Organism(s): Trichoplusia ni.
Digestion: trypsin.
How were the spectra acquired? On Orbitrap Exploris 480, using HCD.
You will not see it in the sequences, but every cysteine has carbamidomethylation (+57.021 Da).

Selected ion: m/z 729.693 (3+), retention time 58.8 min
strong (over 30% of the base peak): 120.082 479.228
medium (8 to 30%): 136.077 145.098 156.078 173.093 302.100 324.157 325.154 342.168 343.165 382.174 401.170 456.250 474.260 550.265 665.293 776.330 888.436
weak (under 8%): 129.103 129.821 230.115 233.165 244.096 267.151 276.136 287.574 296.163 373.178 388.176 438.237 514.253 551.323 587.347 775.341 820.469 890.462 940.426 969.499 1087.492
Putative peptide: TASTIIADDVIFFQN(+0.98)APPEH (confidence 99%)
Molecular formula: C99H147N23O33
Calculated mass: 2186.0532 Da
Cleavages seen: 11 of 19
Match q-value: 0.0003
Protein: Single-stranded DNA-binding protein, mitochondrial (LOC113508427, A0A7E5X262)
Protein positions: 127-146
Neutral mass: 2186.057 Da
Residues whose order the peaks leave open: T1-A2, S3-I5, A7-D9, V10-I11, F13-Q14, P18-E19
Identified fragments: imm(F) 120.082; a2 145.098; y1 156.078; b2 173.093; internal-QN(+0.98) 244.096; internal-FQ 276.136; internal-ADD 302.100; internal-PPE 324.157; b4-H2O 343.165; y3 382.174; y7-H2O(2+) 388.176; internal-ADDV 401.170; b5-H2O 456.250; b5 474.260; y4 479.228; y5 550.265; b6 587.347; y6 665.293; y7-H2O 775.341; y7-NH3 776.330; b9 888.436; y8 940.426; b10-H2O 969.499; y9 1087.492